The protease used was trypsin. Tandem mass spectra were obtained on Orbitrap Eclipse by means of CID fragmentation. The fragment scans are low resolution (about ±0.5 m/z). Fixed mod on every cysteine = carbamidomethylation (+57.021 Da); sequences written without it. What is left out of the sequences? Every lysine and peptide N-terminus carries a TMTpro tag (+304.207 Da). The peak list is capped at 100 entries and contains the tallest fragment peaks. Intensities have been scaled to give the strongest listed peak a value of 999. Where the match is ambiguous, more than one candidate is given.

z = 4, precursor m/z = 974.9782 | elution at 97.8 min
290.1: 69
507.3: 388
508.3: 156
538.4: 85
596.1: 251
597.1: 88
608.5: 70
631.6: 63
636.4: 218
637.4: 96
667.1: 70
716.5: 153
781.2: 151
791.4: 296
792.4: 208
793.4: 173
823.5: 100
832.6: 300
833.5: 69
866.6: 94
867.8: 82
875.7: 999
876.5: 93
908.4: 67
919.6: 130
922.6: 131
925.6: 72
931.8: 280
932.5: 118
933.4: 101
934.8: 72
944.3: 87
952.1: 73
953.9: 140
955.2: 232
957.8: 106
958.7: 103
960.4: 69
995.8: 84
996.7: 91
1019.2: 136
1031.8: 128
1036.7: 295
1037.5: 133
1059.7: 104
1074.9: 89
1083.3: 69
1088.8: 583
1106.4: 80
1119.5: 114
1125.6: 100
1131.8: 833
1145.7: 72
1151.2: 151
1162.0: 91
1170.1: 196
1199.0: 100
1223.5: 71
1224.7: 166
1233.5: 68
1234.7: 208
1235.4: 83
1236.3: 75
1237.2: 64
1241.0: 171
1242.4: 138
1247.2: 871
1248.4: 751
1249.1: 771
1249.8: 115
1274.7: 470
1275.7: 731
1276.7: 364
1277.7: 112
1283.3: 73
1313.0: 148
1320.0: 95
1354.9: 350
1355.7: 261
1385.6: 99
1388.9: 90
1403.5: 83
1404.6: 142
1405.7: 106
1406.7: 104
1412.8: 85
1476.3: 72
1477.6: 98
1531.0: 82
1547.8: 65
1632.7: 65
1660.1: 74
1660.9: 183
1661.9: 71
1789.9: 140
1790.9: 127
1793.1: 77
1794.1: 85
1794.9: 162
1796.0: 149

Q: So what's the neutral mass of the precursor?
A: Using (m/z − 1.00728) × 4, the mass is 3895.884 Da.

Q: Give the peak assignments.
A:
791.4,y6
1106.4,y9
1274.7,y11
1083.3,y16²⁺
1283.3,y20²⁺
507.3,b2
636.4,b3
538.4,b7²⁺
596.1,b8²⁺
631.6,b9²⁺
667.1,b10²⁺
781.2,b12²⁺
832.6,b18³⁺
1660.9,b26²⁺
1385.6,y12-H2O
1224.7,y19-H2O²⁺
922.6,b15-H2O²⁺
608.5,a3
932.5,a6
1031.8,b17²⁺ or y25³⁺
508.3,b2+i
637.4,b3+i

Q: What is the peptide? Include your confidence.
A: SDEPARDDAAVETAEEAKEPAEADITELCR - secure

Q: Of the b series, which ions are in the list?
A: b2, b3, b7, b8, b9, b10, b12, b18 and b26.

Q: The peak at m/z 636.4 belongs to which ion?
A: Assignment for m/z 636.4: b3, i.e. the first 3 residues (SDE), charge 1+.

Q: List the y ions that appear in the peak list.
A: y6, y9, y11, y16 and y20.